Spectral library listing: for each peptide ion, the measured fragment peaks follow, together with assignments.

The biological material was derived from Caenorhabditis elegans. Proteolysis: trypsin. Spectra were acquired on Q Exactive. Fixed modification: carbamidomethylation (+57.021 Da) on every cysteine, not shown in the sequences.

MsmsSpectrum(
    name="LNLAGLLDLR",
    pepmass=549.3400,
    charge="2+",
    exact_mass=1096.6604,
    data=[(86.097, 10000, "imm. L/I"), (120.081, 1076), (200.139, 1176, "a2"), (210.025, 1118), (211.108, 1403, "b2-17"), (228.134, 7651, "b2"), (239.095, 1798), (288.203, 4661, "y2"), (325.188, 398), (341.218, 1254, "b3"), (343.997, 207), (356.192, 269, "internal NLAG"), (367.233, 1127), (403.232, 287, "y3"), (516.311, 438, "y4"), (561.315, 396), (629.391, 314, "y5"), (686.420, 4673, "y6"), (757.460, 3499, "y7"), (870.536, 2424, "y8"), (984.580, 268, "y9")]
)
Confidence: 99%

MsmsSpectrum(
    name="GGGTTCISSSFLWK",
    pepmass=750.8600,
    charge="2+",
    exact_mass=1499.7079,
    data=[(120.081, 1835, "imm. F"), (129.102, 1837, "y1-18"), (136.076, 3555), (147.113, 1449, "y1"), (210.025, 10000), (215.139, 2529), (221.092, 1418), (243.134, 1674), (283.144, 1610), (296.197, 2271), (328.222, 3530), (333.192, 3184, "y2"), (356.156, 1826, "b5-18"), (371.231, 1360), (435.235, 1240), (438.269, 440), (446.275, 1270, "y3"), (452.286, 529), (497.201, 2098), (574.333, 416), (611.262, 434), (707.333, 1565), (711.378, 609), (732.847, 529), (762.410, 585), (767.400, 1010, "y6"), (826.403, 1177), (854.438, 5029, "y7"), (954.464, 566), (967.529, 2881, "y8"), (1004.507, 1465), (1018.495, 1017), (1051.476, 428), (1068.529, 1715), (1075.540, 3047), (1103.573, 439), (1127.553, 2366, "y9"), (1167.568, 445), (1188.585, 1334), (1228.589, 1171, "y10")]
)
Confidence: 99%

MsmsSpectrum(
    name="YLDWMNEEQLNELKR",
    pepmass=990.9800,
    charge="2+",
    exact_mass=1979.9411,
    data=[(136.076, 4495, "imm. Y"), (159.092, 1031, "imm. W"), (175.119, 5459, "y1"), (178.052, 1504), (197.612, 870), (210.025, 5576), (249.159, 5845, "a2"), (274.116, 1087, "internal DW-28"), (277.155, 1024, "b2"), (302.114, 1268, "internal DW"), (373.809, 1125), (385.376, 1039), (392.181, 8369, "b3"), (416.297, 1722, "y3"), (444.268, 1075), (578.260, 1351, "b4"), (659.382, 2115, "y5"), (677.801, 1208), (772.462, 2164, "y6"), (795.386, 5518, "y12^2+"), (795.891, 6162, "y12^2+ isotope"), (853.402, 4658), (900.538, 1825), (981.989, 1731), (982.965, 2313), (1029.570, 5962, "y8"), (1158.618, 2280, "y9"), (1256.630, 1661), (1272.653, 10000, "y10"), (1352.612, 1667), (1403.694, 6377, "y11"), (1704.794, 1819, "y13")]
)
Confidence: 99%